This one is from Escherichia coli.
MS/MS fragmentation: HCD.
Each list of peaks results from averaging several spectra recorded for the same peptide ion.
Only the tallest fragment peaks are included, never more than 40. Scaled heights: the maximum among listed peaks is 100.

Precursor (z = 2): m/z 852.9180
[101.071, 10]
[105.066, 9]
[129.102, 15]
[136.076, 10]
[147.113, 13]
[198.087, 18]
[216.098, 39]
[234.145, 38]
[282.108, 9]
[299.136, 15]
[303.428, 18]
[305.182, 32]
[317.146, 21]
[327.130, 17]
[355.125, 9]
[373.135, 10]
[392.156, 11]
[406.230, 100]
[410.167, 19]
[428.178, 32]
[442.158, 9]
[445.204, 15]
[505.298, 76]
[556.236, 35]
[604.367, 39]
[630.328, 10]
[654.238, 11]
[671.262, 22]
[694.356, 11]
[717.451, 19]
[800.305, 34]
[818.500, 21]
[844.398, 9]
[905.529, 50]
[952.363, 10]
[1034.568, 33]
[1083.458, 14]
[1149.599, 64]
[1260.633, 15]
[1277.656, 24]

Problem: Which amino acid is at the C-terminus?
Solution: That is lysine (K).

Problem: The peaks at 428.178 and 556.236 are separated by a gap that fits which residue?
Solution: The difference is 128.058, which corresponds to glutamine (Q), residue mass 128.059.

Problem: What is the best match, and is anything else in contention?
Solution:
1. Q(-17.03)TSQQDESTLVVTASK, probability 0.99

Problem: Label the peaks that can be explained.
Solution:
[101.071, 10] imm. Q
[105.066, 9] none
[129.102, 15] y1-H2O
[136.076, 10] none
[147.113, 13] y1
[198.087, 18] int. SQ-H2O
[216.098, 39] int. SQ
[234.145, 38] y2
[282.108, 9] b3-H2O
[299.136, 15] int. TSQ-H2O
[303.428, 18] none
[305.182, 32] y3
[317.146, 21] int. TSQ
[327.130, 17] none
[355.125, 9] int. QDE-H2O
[373.135, 10] int. QDE
[392.156, 11] none
[406.230, 100] y4
[410.167, 19] b4-H2O
[428.178, 32] b4
[442.158, 9] none
[445.204, 15] int. TSQQ
[505.298, 76] y5
[556.236, 35] b5
[604.367, 39] y6
[630.328, 10] y12-H2O++
[654.238, 11] b6-NH3
[671.262, 22] b6
[694.356, 11] y13-H2O++
[717.451, 19] y7
[800.305, 34] b7
[818.500, 21] y8
[844.398, 9] prec-NH3++
[905.529, 50] y9
[952.363, 10] none
[1034.568, 33] y10
[1083.458, 14] b10-H2O
[1149.599, 64] y11
[1260.633, 15] y12-NH3
[1277.656, 24] y12

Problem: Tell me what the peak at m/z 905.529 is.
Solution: The annotation at m/z 905.529 is y9, which stands for the last 9 residues (STLVVTASK), charge 1+.

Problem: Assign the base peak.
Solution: Identity of m/z 406.230: y4 - the last 4 residues (TASK), charge 1+.

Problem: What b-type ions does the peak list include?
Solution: b4, b5, b6 and b7.

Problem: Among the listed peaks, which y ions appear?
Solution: y1, y2, y3, y4, y5, y6, y7, y8, y9, y10, y11 and y12.